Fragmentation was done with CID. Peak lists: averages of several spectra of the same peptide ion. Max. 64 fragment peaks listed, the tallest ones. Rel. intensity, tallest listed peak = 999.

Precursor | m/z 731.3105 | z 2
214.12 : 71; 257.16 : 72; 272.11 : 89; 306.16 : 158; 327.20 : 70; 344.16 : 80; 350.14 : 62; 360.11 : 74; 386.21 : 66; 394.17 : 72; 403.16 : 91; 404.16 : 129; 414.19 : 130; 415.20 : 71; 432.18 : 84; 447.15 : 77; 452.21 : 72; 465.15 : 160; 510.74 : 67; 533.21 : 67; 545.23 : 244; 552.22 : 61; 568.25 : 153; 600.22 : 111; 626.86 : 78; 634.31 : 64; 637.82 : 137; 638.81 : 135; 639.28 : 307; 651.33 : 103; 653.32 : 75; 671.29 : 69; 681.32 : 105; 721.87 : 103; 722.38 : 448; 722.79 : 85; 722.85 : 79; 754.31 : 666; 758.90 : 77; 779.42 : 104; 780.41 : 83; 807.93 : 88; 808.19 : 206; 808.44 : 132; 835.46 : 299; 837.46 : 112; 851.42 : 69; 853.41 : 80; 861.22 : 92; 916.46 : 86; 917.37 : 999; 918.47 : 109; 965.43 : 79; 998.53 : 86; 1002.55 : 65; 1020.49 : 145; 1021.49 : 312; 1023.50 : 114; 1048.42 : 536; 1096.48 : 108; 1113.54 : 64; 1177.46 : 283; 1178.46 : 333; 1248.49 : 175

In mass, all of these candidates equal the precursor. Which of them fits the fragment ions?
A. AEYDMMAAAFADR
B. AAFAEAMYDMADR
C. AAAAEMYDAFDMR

AAAAEMYDAFDMR (C).

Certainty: very high
Fragment annotation: y7 = 917.37, y6 = 754.31, y8 = 1048.42, y9 isotope = 1178.46, y5 = 639.28, y9 = 1177.46, b6 = 545.23, y10 = 1248.49, y2 = 306.16, y4 = 568.25, b5 = 414.19, y3-NH3 = 404.16, int AAEM = 403.16, precursor-NH3 2+ = 722.79, b3 = 214.12